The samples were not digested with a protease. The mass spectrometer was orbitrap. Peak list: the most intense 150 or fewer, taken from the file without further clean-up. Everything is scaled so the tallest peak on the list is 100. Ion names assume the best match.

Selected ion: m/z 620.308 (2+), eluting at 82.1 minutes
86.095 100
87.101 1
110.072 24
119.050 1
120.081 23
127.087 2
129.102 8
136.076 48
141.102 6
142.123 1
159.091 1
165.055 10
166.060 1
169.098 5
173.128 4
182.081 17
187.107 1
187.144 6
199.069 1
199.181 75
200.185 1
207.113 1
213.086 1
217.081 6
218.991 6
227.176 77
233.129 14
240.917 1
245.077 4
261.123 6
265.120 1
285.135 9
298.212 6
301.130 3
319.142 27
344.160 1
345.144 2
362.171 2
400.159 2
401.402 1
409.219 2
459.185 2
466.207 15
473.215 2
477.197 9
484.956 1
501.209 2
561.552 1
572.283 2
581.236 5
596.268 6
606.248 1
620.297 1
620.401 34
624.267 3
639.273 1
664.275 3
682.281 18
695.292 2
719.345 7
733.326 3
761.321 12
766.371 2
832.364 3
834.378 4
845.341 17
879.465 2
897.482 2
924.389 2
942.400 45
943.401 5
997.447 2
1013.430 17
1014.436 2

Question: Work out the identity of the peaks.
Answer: 86.095 [imm. L/I]; 110.072 [imm. H]; 120.081 [imm. F]; 136.076 [imm. Y]; 141.102 [int AP-CO]; 169.098 [int AP]; 182.081 [y1]; 199.181 [a2]; 200.185 [a2 M+1]; 217.081 [int TD]; 227.176 [b2]; 233.129 [int PY-CO]; 261.123 [int PY]; 265.120 [int YT]; 285.135 [int FH]; 298.212 [b3]; 301.130 [y2-H2O]; 319.142 [y2]; 344.160 [int PYT-H2O]; 362.171 [int PYT]; 400.159 [int DFH]; 466.207 [y3]; 477.197 [int PYTD]; 501.209 [int TDFH]; 581.236 [y4]; 624.267 [int PYTDF]; 664.275 [y5-H2O]; 682.281 [y5]; 761.321 [int PYTDFH]; 845.341 [y6]; 924.389 [y7-H2O]; 942.400 [y7]; 943.401 [y7 M+1]; 1013.430 [y8]; 1014.436 [y8 M+1]

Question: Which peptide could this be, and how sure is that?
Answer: ILAPYTDFHY
Est. probability: 0.99

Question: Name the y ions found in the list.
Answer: y1, y2, y3, y4, y5, y6, y7 and y8.